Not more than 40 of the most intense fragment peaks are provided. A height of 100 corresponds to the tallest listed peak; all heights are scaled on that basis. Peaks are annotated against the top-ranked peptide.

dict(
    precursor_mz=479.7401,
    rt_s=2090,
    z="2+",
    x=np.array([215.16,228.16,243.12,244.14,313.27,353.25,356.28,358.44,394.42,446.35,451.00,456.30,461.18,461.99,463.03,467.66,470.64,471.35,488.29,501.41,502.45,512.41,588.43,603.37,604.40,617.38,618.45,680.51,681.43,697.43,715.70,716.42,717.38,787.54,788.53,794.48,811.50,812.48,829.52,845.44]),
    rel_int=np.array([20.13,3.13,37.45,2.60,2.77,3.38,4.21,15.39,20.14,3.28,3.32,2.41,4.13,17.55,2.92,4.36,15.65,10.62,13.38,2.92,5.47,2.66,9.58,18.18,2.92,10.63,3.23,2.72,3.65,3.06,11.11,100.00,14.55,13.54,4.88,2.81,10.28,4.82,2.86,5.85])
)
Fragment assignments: 716.42 [y6] | 243.12 [b2] | 215.16 [a2] | 603.37 [y5] | 470.64 [precursor-H2O^2+] | 717.38 [y6 iso1] | 488.29 [y4] | 471.35 [b4] | 845.44 [y7] | 812.48 [b7] | 356.28 [b3] | 697.43 [b6] | 604.40 [y5 iso1] | 794.48 [b7-H2O]
Best match: LEIDPEDK
Est. probability: 0.99
Could also be: nothing close
Chemical formula: C41H67N9O17
Precursor mass error: +0.2 ppm
Intensity explained: 60%
Backbone bonds with an ion: 6 of 7
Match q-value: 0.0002
From protein: Alpha-subunit of electron transfer flavoprotein (etfA1, Q188I8)
Position in protein: 132-139
Species: Clostridioides difficile
Measured neutral mass: 957.466 Da

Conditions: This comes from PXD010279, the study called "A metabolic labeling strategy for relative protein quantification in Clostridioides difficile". Origin (species): Clostridioides difficile 630. Cytosolic protein from sonicated cells, 14N sample mixed 1:1 with 15N heavy standard, SDS-PAGE with 10 gel slices, in-gel trypsin digestion, iRT peptides; nanoLC C18 80 min gradient, LTQ Orbitrap Velos Pro, top-20 DDA. Sample details: strain: 630Δerm; material: cells; extract: cytosolic protein fraction; medium: brain heart infusion (BHI) complex medium; time: late exponential phase; internal standard: 15N-labelled cells grown on 15N-CDCM. Digestion of the proteins employed trypsin. The instrument was LTQ Orbitrap Velos, and the fragmentation method was CID. Low-resolution MS/MS; allow 0.5 m/z on fragment masses.